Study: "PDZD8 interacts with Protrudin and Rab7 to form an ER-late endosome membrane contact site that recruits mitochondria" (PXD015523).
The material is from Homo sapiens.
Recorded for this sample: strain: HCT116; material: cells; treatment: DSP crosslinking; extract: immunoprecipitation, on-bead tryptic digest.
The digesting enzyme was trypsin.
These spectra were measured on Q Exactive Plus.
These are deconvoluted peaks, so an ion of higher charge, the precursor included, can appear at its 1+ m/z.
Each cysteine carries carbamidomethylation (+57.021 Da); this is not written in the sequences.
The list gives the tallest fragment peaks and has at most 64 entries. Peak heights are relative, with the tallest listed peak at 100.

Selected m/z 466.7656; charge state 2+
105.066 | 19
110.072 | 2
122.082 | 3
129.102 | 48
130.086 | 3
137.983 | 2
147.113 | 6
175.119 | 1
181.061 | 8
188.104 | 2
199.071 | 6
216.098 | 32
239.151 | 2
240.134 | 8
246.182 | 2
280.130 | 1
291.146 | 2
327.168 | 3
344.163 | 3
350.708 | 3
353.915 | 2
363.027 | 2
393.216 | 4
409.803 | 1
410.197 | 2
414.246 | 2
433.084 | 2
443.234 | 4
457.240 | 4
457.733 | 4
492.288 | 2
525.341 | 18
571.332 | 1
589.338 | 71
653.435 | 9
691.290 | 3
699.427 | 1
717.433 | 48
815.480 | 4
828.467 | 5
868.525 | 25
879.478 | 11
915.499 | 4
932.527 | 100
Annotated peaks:
129.10	y1-H2O
130.09	y1-NH3
147.11	y1
188.10	a2
199.07	b2-NH3
216.10	b2
246.18	y2
327.17	b3-NH3
344.16	int. PVM(ox)
350.71	y6-NH3 2+
393.22	y3
443.23	int. PVM(ox)V
492.29	y4
525.34	y5-CH4SO
589.34	y5
653.44	y6-CH4SO
717.43	y6
828.47	y7-NH3
932.53	precursor
Leading candidate: SQKPVM(ox)VK [99%]
Modifications: oxidation on M6; Calculated mass: 931.5161 Da; Error: +0.6 ppm; Bond coverage: 6 of 7; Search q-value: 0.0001; From protein: Large ribosomal subunit protein eL28 (RPL28, P46779); Position in protein: 120-127; Observed mass: 931.517 Da; Order taken from the database: S1-Q2